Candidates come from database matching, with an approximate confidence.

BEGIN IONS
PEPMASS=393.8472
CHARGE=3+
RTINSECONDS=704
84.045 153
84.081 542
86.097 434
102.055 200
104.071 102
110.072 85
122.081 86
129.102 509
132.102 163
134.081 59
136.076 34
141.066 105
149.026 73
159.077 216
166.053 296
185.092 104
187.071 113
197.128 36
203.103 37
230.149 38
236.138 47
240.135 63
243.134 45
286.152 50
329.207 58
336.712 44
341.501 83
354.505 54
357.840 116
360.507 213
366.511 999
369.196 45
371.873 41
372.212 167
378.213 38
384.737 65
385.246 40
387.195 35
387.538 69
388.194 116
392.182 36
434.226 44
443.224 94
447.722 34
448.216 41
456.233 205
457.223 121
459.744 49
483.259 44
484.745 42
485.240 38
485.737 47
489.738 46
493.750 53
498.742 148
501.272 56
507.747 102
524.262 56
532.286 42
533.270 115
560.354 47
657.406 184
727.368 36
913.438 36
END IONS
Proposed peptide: GEKRPESETM[Oxidation]
Estimated confidence: 90%
Chemical formula: C46H78N14O20S
Calculated monoisotopic mass: 1178.5238 Da
Observed mass: 1178.520 Da
Order not fixed by the main ion series: G1-E2, K3-R4, P5-E8
Peak identities: 84.045 = E-H2O immonium | 84.081 = K-NH3 immonium | 102.055 = E immonium | 159.077 = a2 | 166.053 = y1 | 187.071 = b2 | 203.103 = y2-CH4SO | 236.138 = b4++ | 448.216 = b8-H2O++ | 457.223 = b8++ | 498.742 = b9-H2O++ | 507.747 = b9++ | 913.438 = b8

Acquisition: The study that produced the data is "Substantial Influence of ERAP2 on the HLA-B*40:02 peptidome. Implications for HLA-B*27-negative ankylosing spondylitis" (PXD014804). Derived from Homo sapiens. Recorded for this sample: strain: HMy2.C1R transfected with HLA-B*40:02; material: B lymphoblastoid cells; extract: HLA class I-bound peptides (W6/32 immunoaffinity, acid elution). Data were acquired on peptides that had not been treated with a protease. MS2 spectra: HCD, acquired on Q Exactive.